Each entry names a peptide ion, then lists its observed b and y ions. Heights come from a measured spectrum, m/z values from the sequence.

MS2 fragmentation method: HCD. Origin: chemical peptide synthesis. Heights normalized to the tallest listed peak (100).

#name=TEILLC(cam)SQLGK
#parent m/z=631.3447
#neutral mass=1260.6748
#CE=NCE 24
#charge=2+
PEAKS
147.11|3 = y1, 204.13|18 = y2, 231.10|100 = b2, 317.22|8 = y3
344.18|67 = b3, 403.22|3 = y7++, 445.28|4 = y4, 457.27|34 = b4
459.76|3 = y8++, 516.30|26 = y9++, 532.31|17 = y5, 570.35|11 = b5
580.82|1 = y10++, 692.34|64 = y6, 730.38|3 = b6, 805.42|74 = y7
817.41|1 = b7, 918.51|68 = y8, 945.47|3 = b8, 1031.59|43 = y9
1058.56|4 = b9, 1115.58|1 = b10, 1160.63|1 = y10

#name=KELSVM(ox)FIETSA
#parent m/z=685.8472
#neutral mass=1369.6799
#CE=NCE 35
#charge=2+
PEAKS
177.09|100 = y2, 258.14|8 = b2, 278.13|23 = y3, 352.69|42 = b6++
371.23|11 = b3, 426.22|5 = b7++, 458.26|7 = b4, 557.33|31 = b5
667.33|7 = y6, 704.36|50 = b6, 851.43|77 = b7, 964.52|31 = b8
1093.56|22 = b9

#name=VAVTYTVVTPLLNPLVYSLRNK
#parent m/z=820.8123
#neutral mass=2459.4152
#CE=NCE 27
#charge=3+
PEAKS
147.11|5 = y1, 171.11|30 = b2, 270.18|17 = b3, 371.23|15 = b4
534.29|4 = b5, 635.34|9 = b6, 734.41|7 = b7, 763.96|81 = y13++
780.44|15 = y6, 814.48|80 = y14++, 864.01|100 = y15++, 913.55|45 = y16++
964.07|78 = y17++, 1045.60|42 = y18++, 1089.64|24 = y9, 1096.13|33 = y19++
1145.66|5 = y20++, 1203.68|16 = y10, 1526.91|21 = y13, 1627.95|6 = y14

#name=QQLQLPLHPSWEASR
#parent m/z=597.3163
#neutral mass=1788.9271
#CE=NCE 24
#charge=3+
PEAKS
175.12|2 = y1, 257.12|8 = b2, 333.19|1 = y3, 370.21|8 = b3
416.70|10 = y7++, 479.78|2 = b8++, 485.23|11 = y8++, 498.27|1 = b4
590.30|100 = y10++, 611.35|2 = b5, 646.84|52 = y11++, 710.87|26 = y12++
767.41|36 = y13++, 821.49|1 = b7, 831.44|2 = y14++, 832.39|28 = y7
958.55|1 = b8, 969.45|3 = y8, 1179.59|4 = y10

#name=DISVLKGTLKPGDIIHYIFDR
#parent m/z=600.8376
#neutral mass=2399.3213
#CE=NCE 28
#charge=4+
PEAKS
175.12|6 = y1, 229.12|14 = b2, 316.15|4 = b3, 415.22|2 = b4
425.71|9 = y6++, 437.21|3 = y3, 449.23|14 = y11+++, 482.26|2 = y7++
491.93|1 = y12+++, 528.30|2 = b5, 538.80|5 = y8++, 550.30|8 = y4
563.33|7 = b16+++, 582.32|6 = y15+++, 605.36|1 = b12++, 617.68|4 = b17+++
624.82|3 = y10++, 625.02|6 = y16+++, 662.71|17 = y17+++, 662.88|4 = b13++
673.35|45 = y11++, 695.73|10 = y18+++, 713.36|11 = y5, 719.42|4 = b14++
724.74|100 = y19+++, 737.40|3 = y12++, 742.74|3 = b20+++, 775.96|2 = b15++
814.47|2 = b8, 844.49|4 = b16++, 850.42|6 = y6, 872.97|4 = y15++
927.55|4 = b9, 937.02|1 = y16++, 1055.65|3 = b10

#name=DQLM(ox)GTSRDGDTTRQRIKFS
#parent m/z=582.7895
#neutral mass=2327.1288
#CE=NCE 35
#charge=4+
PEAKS
106.05|13 = y1, 244.09|68 = b2, 253.12|4 = y2, 357.18|7 = b3
379.56|1 = y9+++, 436.91|1 = y11+++, 527.28|3 = y13+++, 556.29|10 = y14+++
568.83|55 = y9++, 589.97|7 = y15+++, 608.98|76 = y16+++, 626.34|2 = y10++
654.85|16 = y11++, 657.99|79 = y17+++, 695.69|100 = y18+++, 712.37|7 = y12++
738.37|4 = y19+++, 741.70|9 = b19+++

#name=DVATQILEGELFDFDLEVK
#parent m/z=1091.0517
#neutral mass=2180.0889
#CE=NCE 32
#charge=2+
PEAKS
215.10|100 = b2, 246.18|31 = y2, 286.14|46 = b3, 387.19|32 = b4
488.31|40 = y4, 515.25|32 = b5, 628.33|37 = b6, 865.43|33 = y7
1012.50|31 = y8, 1033.54|34 = y18++, 1311.65|37 = y11